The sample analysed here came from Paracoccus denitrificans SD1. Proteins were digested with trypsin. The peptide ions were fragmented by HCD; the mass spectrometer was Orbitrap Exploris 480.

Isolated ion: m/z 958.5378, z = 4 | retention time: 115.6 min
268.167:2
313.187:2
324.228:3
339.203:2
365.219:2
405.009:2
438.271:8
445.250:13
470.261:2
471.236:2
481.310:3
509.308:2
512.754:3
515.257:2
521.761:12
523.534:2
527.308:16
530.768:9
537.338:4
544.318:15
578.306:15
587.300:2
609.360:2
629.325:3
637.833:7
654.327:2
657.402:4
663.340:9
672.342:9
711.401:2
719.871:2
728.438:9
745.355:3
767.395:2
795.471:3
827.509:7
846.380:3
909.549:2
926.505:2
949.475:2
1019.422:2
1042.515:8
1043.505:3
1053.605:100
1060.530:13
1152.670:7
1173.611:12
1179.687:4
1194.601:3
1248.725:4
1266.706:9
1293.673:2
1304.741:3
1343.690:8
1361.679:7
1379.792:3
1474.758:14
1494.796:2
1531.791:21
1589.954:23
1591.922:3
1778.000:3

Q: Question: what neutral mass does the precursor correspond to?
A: 3830.122 Da, which is the difference m/z − 1.00728 multiplied by 4.

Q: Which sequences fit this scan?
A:
1) RDELSGSTITITSLGPLGAIASTPILNVPEVAIVGVNR	confident, 99%

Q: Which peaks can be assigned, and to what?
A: 445.250 -> y4+, 544.318 -> y5+, 657.402 -> y6+, 728.438 -> y7+, 827.509 -> y8+, 1053.605 -> y10+, 527.308 -> y10++, 1152.670 -> y11+, 1266.706 -> y12+, 1379.792 -> y13+, 1589.954 -> y15+, 795.471 -> y15++, 1778.000 -> y17+, 745.355 -> b7+, 846.380 -> b8+, 1060.530 -> b10+, 530.768 -> b10++, 1173.611 -> b11+, 587.300 -> b11++, 637.833 -> b12++, 1361.679 -> b13+, 1474.758 -> b14+, 1531.791 -> b15+, 711.401 -> y7-NH3+, 470.261 -> y9-NH3++, 1248.725 -> y12-H2O+, 471.236 -> b9-H2O++, 1042.515 -> b10-H2O+, 1043.505 -> b10-NH3+, 521.761 -> b10-H2O++, 578.306 -> b11-H2O++, 629.325 -> b12-NH3++, 1343.690 -> b13-H2O+, 672.342 -> b13-H2O++, 926.505 -> b19-H2O++, 268.167 -> int(LGP), 313.187 -> int(GAIA), 324.228 -> int(PIL), 339.203 -> int(PLGA), 438.271 -> int(PILN), 537.338 -> int(PILNV), 609.360 -> int(PEVAIV)

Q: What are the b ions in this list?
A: b7, b8, b10, b11, b12, b13, b14 and b15.

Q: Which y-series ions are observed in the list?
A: y4, y5, y6, y7, y8, y10, y11, y12, y13, y15 and y17.

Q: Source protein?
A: Dihydrolipoamide acetyltransferase component of pyruvate dehydrogenase complex (Pden_4759, A1BBC6), residues 337 to 374.